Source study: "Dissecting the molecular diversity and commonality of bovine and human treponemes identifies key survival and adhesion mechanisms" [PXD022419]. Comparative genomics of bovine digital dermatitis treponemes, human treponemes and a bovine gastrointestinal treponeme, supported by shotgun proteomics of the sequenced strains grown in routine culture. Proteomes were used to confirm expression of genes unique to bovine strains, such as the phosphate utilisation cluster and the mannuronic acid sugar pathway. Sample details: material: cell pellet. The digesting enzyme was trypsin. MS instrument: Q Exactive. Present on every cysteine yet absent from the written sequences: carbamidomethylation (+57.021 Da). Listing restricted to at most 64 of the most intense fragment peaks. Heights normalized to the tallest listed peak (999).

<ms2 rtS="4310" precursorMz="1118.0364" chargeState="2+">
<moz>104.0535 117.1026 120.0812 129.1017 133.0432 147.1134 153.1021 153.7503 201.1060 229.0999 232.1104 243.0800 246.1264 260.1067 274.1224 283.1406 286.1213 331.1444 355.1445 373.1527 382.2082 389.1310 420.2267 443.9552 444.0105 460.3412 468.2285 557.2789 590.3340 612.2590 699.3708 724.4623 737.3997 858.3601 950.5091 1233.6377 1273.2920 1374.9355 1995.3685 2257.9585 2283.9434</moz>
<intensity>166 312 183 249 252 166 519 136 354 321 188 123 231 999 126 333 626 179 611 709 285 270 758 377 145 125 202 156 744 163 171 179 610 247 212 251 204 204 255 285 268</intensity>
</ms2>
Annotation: 147.1134 -> y1+ +K | 420.2267 -> y3+ +CI | 590.3340 -> y5+ +GI | 737.3997 -> y6+ +F | 950.5091 -> y8+ +NV | 1233.6377 -> y11+ +DPA | 260.1067 -> b2+ +VC | 129.1017 -> y1-H2O+ | 232.1104 -> a2+ | 283.1406 -> int(PAN) | 286.1213 -> int(PMG) | 331.1444 -> int(GIC) | 373.1527 -> int(PMGS) | 382.2082 -> int(PANV) | 389.1310 -> int(CPM) | 557.2789 -> int(PMGSIA) | 104.0535 -> imm. M | 120.0812 -> imm. F | 133.0432 -> imm. C(cam)
Plausible peptides: {"VCPMGSIAADDPANVFGICIK": "very likely, 90%"}
Modified residues: only the fixed ones | Monoisotopic mass: 2234.0534 Da | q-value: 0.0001